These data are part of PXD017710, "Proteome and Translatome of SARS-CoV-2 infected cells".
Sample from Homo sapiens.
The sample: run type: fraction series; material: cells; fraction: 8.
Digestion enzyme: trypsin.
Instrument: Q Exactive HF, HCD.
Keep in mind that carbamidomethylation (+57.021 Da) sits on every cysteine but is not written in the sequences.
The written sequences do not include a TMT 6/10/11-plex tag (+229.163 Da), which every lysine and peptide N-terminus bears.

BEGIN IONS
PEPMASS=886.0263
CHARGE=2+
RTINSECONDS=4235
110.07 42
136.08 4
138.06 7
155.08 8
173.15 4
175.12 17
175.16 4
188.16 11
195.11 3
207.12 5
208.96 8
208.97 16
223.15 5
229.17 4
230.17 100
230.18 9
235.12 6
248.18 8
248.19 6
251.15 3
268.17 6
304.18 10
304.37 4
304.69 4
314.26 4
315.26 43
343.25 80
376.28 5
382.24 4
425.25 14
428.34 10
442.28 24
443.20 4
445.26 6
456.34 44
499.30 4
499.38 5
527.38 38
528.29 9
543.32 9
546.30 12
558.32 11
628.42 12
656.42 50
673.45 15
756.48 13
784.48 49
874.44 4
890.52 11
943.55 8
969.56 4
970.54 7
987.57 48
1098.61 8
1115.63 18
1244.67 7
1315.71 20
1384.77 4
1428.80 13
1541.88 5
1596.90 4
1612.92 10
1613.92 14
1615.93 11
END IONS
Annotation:
- 175.12: y1 +R
- 442.28: y4 +PGI
- 543.32: y5 +T
- 890.52: y8 +PHL
- 987.57: y9 +P
- 1244.67: y11 +EQ
- 1315.71: y12 +A
- 1428.80: y13 +I
- 343.25: b1 +L
- 456.34: b2 +I
- 527.38: b3 +A
- 656.42: b4 +E
- 784.48: b5 +Q
- 1115.63: b8 +PPH
- 558.32: b8²⁺
- 425.25: y4-NH3
- 969.56: y9-H2O
- 970.54: y9-NH3
- 1098.61: b8-NH3
- 315.26: a1
- 428.34: a2
- 499.38: a3
- 628.42: a4
- 756.48: a5
- 155.08: int(PG)
- 195.11: int(PP)
- 207.12: int(PH-CO)
- 223.15: int(HL-CO)
- 235.12: int(PH)
- 251.15: int(HL)
- 268.17: int(PGI)
- 445.26: int(PPHL)
- 546.30: int(PPHLT)
- 110.07: Imm-H
- 230.17: tag ion
Proposed sequence: LIAEQPPHLTPGIR
Conf.: high
Alternatives: none close
Formula: C78[13C]4H136N21[15N]O21 | Intensity explained: 79% | Cleavages seen: 10 of 13 | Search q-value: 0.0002 | Species: Homo sapiens | Observed mass: 1770.038 Da | Order taken from the database: P7-H8, P11-I13